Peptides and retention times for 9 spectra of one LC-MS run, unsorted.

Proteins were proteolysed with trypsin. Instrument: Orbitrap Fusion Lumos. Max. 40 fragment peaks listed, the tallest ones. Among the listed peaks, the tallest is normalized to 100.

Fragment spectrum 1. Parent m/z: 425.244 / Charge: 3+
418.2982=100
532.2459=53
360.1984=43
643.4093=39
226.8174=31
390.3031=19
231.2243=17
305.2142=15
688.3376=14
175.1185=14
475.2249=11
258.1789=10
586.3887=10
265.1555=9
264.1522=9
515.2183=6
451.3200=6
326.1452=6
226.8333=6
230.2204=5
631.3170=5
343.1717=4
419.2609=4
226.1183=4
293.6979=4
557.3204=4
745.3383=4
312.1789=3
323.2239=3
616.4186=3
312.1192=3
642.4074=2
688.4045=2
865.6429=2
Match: (tmtpro)-IPAGVGN(deam)GQR 99%
Assignments:
175.12,y_1
226.12,internal PAG
305.21,cleaved tag
343.17,y_3-NH3
360.20,y_3
390.30,a_1
418.30,b_1
475.22,y_4
515.22,y_5-NH3
532.25,y_5
586.39,b_3
631.32,y_6
643.41,b_4
688.34,y_7
Recorded at 46.4 min

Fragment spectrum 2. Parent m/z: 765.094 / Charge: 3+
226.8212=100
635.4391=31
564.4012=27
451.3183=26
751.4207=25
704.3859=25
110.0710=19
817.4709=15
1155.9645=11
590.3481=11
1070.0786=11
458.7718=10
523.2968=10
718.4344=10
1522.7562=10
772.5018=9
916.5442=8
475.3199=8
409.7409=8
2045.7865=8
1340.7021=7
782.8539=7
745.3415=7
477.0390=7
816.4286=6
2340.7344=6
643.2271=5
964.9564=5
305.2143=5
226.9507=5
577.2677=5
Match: (tmtpro)-GLN(deam)NLVEEFEAHAIK(tmtpro) 95%; (tmtpro)-GLNN(deam)LVEEFEAHAIK(tmtpro) 5%
These differ only in where the modification sits.
Assignments for the first candidate:
110.07,Imm-H
305.21,cleaved tag
451.32,y_1
475.32,b_2
564.40,y_2
590.35,b_3
635.44,y_3
704.39,b_4
772.50,y_4
817.47,b_5
916.54,b_6
Recorded at 85.7 min

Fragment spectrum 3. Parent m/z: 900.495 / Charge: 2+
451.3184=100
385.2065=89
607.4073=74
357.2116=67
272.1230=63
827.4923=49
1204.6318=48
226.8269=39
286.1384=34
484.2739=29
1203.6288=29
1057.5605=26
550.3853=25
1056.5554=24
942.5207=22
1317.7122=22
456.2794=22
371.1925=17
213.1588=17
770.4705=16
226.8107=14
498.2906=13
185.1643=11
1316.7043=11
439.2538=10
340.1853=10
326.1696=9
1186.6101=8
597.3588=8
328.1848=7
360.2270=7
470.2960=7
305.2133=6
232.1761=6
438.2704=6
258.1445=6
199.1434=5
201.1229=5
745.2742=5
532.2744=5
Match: VGDIVIFNDGYGVK(tmtpro) 99%
Assignments:
185.16,internal IV-CO
213.16,internal IV
272.12,b_3
286.14,internal GDI
305.21,cleaved tag
328.18,internal DIV
357.21,a_4
360.23,internal VIF
385.21,b_4
451.32,y_1
456.28,a_5
484.27,b_5
550.39,y_2
597.36,b_6
607.41,y_3
770.47,y_4
827.49,y_5
942.52,y_6
1056.56,y_7
1057.56,y_7 iso1
1186.61,y_8-NH3
1203.63,y_8
1316.70,y_9
Recorded at 76.8 min

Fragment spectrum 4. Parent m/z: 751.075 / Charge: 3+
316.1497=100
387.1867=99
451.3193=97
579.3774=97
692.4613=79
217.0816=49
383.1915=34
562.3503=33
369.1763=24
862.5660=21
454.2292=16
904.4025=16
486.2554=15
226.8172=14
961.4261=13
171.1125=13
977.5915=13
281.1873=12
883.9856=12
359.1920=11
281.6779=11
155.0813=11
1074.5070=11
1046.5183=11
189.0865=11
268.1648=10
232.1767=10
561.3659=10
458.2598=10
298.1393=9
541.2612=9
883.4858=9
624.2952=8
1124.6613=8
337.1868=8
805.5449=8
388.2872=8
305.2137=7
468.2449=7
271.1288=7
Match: SEVAVPGIDASTFDGIIQK(tmtpro) 99%
Assignments:
155.08,internal PG
171.11,internal VA
189.09,a_2
217.08,b_2
268.16,internal AVP
281.68,y_2-NH3^2
298.14,b_3-H2O
305.21,cleaved tag
316.15,b_3
359.19,a_4
369.18,b_4-H2O
383.19,internal PGID
387.19,b_4
451.32,y_1
454.23,internal PGIDA
458.26,a_5
468.24,b_5-H2O
486.26,b_5
541.26,internal PGIDAS
561.37,y_2-H2O
562.35,y_2-NH3
579.38,y_2
692.46,y_3
805.54,y_4
862.57,y_5
883.49,y_14^2
883.99,y_14^2 iso1
977.59,y_6
1124.66,y_7
Recorded at 83.2 min

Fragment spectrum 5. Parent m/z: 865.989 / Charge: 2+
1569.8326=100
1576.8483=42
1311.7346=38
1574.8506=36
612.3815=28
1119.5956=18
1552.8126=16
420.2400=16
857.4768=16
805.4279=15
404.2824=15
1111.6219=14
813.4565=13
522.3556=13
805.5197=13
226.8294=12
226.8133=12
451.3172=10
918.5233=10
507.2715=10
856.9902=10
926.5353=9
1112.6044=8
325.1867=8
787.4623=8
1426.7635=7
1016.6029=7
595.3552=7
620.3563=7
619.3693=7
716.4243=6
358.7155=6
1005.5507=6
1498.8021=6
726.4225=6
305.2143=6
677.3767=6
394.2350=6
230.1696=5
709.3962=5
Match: (tmtpro)-N(deam)SIGQLSNPVQIR 99%
Assignments:
305.21,cleaved tag
325.19,internal PVQ
420.24,b_1
507.27,b_2
595.36,y_5-NH3
612.38,y_5
620.36,b_3
677.38,b_4
709.40,y_6-NH3
726.42,y_6
805.43,b_5
813.46,y_7
856.99,precursor-H2O^2
857.48,precursor-NH3^2
918.52,b_6
926.54,y_8
1005.55,b_7
1111.62,y_10
1119.60,b_8
1311.73,y_12
Recorded at 64.6 min

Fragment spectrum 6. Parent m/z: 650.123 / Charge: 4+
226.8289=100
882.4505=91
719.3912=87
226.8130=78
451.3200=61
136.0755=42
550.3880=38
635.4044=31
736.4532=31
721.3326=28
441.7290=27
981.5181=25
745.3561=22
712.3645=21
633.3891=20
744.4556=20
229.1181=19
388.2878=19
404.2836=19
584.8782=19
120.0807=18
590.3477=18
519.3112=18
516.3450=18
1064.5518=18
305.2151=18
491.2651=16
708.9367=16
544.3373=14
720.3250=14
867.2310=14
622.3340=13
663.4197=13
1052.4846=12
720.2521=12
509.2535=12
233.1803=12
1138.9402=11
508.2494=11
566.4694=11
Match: (tmtpro)-VN(deam)AEYVEAFTK(tmtpro)GEVK(tmtpro) 99%
Assignments:
120.08,Imm-F
136.08,Imm-Y
229.12,internal VE
305.22,cleaved tag
404.28,b_1
451.32,y_1
519.31,b_2
550.39,y_2
584.88,y_5^2
590.35,b_3
635.40,y_6^2
708.94,y_7^2
719.39,b_4
736.45,y_4
744.46,y_8^2
882.45,b_5
981.52,b_6
Recorded at 80.8 min

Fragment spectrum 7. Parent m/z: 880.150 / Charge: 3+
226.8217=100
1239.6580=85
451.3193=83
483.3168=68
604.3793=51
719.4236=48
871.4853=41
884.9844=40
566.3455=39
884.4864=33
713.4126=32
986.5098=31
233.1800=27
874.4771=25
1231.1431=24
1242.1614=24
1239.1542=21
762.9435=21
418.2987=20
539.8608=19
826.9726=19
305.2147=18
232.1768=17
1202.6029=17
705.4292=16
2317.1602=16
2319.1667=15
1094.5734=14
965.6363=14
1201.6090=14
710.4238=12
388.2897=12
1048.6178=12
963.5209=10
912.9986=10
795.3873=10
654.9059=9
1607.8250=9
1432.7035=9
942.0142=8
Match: (tmtpro)-LK(tmtpro)DLETQ(deam)SQDGTFDK(tmtpro) 98%
Assignments:
305.21,cleaved tag
418.30,b_1
451.32,y_1
483.32,b_3^2
539.86,b_4^2
566.35,y_2
604.38,b_5^2
654.91,b_6^2
710.42,b_7-H2O^2
713.41,y_3
719.42,b_7^2
762.94,b_8^2
826.97,b_9^2
871.49,y_5
874.48,precursor-NH3^3
884.49,b_10^2
884.98,b_10^2 iso1
913.00,b_11^2
963.52,b_12^2
965.64,b_3
986.51,y_6
1094.57,b_14^2
1201.61,y_8
1202.60,y_8 iso1
Recorded at 66.5 min

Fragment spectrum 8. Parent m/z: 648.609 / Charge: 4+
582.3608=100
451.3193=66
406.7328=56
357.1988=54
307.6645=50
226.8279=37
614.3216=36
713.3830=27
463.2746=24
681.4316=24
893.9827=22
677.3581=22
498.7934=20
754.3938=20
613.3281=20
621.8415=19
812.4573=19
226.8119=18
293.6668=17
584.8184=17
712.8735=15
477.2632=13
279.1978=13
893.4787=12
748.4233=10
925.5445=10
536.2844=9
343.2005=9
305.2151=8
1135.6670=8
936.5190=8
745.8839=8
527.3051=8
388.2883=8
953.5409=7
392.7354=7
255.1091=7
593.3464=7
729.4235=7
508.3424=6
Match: (tmtpro)-N(deam)GHVVIAGDGQATLGNTVMK(tmtpro) 95%
Assignments:
305.22,cleaved tag
307.66,b_3^2
343.20,internal ATLG
357.20,b_4^2
406.73,b_5^2
451.32,y_1
463.27,b_6^2
477.26,b_2
498.79,b_7^2
527.31,b_8^2
582.36,y_2
584.82,b_9^2
613.33,b_10^2
614.32,b_3
677.36,b_11^2
681.43,y_3
712.87,b_12^2
713.38,b_4
754.39,b_13-H2O^2
812.46,b_5
925.54,b_6
936.52,y_6-NH3
953.54,y_6
Recorded at 62.8 min

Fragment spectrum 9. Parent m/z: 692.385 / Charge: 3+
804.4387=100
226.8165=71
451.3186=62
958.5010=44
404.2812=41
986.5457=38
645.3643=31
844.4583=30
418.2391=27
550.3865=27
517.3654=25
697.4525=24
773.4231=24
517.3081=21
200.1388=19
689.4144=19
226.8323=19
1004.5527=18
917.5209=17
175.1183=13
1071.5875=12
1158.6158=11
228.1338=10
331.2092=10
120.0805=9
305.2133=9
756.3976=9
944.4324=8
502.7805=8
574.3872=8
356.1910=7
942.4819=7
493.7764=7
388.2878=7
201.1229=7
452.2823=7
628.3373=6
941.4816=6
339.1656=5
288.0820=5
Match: (tmtpro)-VLGDDLSLNAQQVSGVR 99%
Assignments:
175.12,y_1
200.14,internal LN-CO
201.12,internal LS
228.13,internal LN
288.08,internal GDD
305.21,cleaved tag
331.21,y_3
356.19,internal QQV
404.28,b_1
418.24,y_4
517.31,y_5
517.37,b_2
574.39,b_3
628.34,y_6-NH3
645.36,y_6
689.41,b_4
756.40,y_7-NH3
773.42,y_7
804.44,b_5
844.46,y_8
917.52,b_6
941.48,y_9-NH3
958.50,y_9
986.55,b_7-H2O
1004.55,b_7
1071.59,y_10
1158.62,y_11
Recorded at 73.1 min